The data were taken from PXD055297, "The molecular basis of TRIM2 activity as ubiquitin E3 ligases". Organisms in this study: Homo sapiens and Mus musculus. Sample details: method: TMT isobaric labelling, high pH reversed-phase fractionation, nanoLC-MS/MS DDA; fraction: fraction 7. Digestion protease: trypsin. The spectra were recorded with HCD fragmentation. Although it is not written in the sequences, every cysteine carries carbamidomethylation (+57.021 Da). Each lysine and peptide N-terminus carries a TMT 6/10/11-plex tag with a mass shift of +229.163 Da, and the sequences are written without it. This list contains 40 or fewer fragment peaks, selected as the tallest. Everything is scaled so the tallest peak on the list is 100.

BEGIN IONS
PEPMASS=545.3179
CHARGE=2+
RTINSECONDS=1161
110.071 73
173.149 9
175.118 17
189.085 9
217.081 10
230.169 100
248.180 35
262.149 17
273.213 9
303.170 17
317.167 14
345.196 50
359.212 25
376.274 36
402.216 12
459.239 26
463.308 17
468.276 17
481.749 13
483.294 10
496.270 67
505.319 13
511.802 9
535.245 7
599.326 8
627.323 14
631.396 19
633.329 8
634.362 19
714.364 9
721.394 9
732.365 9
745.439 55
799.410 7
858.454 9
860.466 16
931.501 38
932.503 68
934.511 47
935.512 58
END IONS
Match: DGGPASK (95%)
Explained intensity: 34%
Bond coverage: 5 of 6
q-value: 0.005
Organism: Mus musculus
Measured neutral mass: 1088.621 Da
Order taken from the database: P4-A5
Fragment matches: 376.274 -> y1, 463.308 -> y2, 631.396 -> y4, 745.439 -> y6, 345.196 -> b1, 402.216 -> b2, 459.239 -> b3, 627.323 -> b5, 714.364 -> b6, 230.169 -> cleaved tag